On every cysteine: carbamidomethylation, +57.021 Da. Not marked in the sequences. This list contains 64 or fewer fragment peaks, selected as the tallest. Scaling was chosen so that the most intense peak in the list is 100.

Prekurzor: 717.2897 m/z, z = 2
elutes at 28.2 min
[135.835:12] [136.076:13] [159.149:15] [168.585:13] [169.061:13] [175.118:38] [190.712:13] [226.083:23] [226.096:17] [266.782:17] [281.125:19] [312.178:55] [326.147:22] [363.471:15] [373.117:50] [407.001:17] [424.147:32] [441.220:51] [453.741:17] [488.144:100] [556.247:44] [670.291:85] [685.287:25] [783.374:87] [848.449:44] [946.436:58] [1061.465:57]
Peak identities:
488.14: b5
783.37: y6
670.29: y5
946.44: y7
1061.47: y8
312.18: y2
441.22: y3
373.12: b4
556.25: y4
175.12: y1
424.15: b5-CH4SO
685.29: p-CH4SO^2
226.08: b3
169.06: b2
136.08: immonium Y
Match: AN(-nh3)GM(ox)DYLNDEHR (prob. 0.75)

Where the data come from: Sample species: Flavobacterium johnsoniae UW101. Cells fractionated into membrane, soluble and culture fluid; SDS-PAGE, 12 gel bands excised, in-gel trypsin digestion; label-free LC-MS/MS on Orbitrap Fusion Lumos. Sample conditions: strain: UW101; extract: SDS-PAGE gel bands, trypsin digest. The digestion used trypsin. Mass spectrometer used: Orbitrap Fusion Lumos.